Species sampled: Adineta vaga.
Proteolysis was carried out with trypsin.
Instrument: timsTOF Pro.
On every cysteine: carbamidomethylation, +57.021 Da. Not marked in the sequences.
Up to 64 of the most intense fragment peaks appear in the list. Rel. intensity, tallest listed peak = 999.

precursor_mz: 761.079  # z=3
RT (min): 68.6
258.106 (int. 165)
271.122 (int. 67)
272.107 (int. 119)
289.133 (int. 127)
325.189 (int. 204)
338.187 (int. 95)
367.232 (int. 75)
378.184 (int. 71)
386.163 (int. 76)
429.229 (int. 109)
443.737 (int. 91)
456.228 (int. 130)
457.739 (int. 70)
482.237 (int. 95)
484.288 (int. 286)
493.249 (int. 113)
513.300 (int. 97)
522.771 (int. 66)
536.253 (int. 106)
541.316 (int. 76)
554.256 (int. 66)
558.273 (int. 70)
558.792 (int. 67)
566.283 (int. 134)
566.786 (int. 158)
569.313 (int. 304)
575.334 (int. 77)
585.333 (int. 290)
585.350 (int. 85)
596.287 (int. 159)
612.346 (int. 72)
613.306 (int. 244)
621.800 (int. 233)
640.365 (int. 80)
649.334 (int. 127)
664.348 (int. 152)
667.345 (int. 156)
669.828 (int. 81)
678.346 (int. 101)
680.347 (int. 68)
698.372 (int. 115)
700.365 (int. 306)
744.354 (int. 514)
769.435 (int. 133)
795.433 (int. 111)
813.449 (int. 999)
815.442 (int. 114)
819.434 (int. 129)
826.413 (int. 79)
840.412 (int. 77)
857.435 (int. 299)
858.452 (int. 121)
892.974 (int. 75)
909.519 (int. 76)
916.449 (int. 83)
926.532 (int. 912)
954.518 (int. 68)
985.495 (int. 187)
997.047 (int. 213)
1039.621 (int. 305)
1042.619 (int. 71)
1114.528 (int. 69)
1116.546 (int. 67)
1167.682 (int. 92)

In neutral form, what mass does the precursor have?
2280.215 Da, where the mass equals 3 times (m/z − 1.00728).

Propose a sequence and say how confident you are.
CKPINMIGAEQLLLDTHSLK, firm

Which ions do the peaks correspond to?
* 484.288 = y4
* 585.333 = y5
* 700.365 = y6
* 813.449 = y7
* 926.532 = y8
* 1039.621 = y9
* 1167.682 = y10
* 769.435 = y14^2+
* 997.047 = y18^2+
* 289.133 = b2
* 613.306 = b5
* 744.354 = b6
* 857.435 = b7
* 429.229 = b7^2+
* 457.739 = b8^2+
* 985.495 = b9
* 493.249 = b9^2+
* 1114.528 = b10
* 621.800 = b11^2+
* 678.346 = b12^2+
* 795.433 = y7-H2O
* 909.519 = y8-NH3
* 575.334 = y10-H2O^2+
* 271.122 = b2-H2O
* 272.107 = b2-NH3
* 482.237 = b4-NH3
* 596.287 = b5-NH3
* 840.412 = b7-NH3
* 669.828 = b12-NH3^2+
* 325.189 = int PIN
* 456.228 = int PINM
* 569.313 = int PINMI

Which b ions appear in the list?
b2, b5, b6, b7, b8, b9, b10, b11 and b12.